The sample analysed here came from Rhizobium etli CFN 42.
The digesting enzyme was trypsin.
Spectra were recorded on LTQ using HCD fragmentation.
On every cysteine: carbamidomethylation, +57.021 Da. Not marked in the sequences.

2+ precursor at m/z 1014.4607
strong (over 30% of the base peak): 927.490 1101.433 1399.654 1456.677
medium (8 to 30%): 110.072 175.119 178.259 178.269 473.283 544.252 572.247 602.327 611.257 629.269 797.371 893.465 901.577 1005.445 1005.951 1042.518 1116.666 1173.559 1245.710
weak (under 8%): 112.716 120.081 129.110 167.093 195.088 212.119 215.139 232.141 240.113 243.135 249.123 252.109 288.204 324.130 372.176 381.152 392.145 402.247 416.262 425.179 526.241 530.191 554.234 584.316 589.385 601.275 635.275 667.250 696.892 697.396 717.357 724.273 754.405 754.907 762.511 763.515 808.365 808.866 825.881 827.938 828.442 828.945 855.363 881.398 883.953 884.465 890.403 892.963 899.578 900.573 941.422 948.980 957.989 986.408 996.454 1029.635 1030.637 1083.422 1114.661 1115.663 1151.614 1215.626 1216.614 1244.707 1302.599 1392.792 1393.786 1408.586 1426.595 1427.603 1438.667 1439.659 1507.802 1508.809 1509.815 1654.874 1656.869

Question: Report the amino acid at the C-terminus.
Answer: Arginine, i.e. R.

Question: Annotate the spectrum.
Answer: 175.119 is y1; 232.141 is y2; 402.247 is y4; 473.283 is y5; 602.327 is y6; 717.357 is y7; 927.490 is y9; 1042.518 is y10; 1173.559 is y11; 1302.599 is y12; 1399.654 is y13; 1456.677 is y14; 797.371 is y15(2+); 825.881 is y16(2+); 890.403 is y17(2+); 249.123 is b2; 572.247 is b5; 629.269 is b6; 855.363 is b8; 986.408 is b9; 1101.433 is b10; 1426.595 is b13; 584.316 is y6-H2O; 1438.667 is y14-H2O; 1439.659 is y14-NH3; 881.398 is y17-H2O(2+); 554.234 is b5-H2O; 611.257 is b6-H2O; 1083.422 is b10-H2O; 1408.586 is b13-H2O; 544.252 is a5; 601.275 is a6; 1005.951 is parent-NH3(2+); 167.093 is int GH-CO; 195.088 is int GH; 252.109 is int GHG; 324.130 is int EGH; 381.152 is int EGHG; 425.179 is int TEGH; 110.072 is imm H; 120.081 is imm F; 1427.603 is b13 iso1

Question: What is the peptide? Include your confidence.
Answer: FTEGHGPEMDPIDEAGIGR, probability 99%

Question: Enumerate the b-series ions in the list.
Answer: b2, b5, b6, b8, b9, b10 and b13.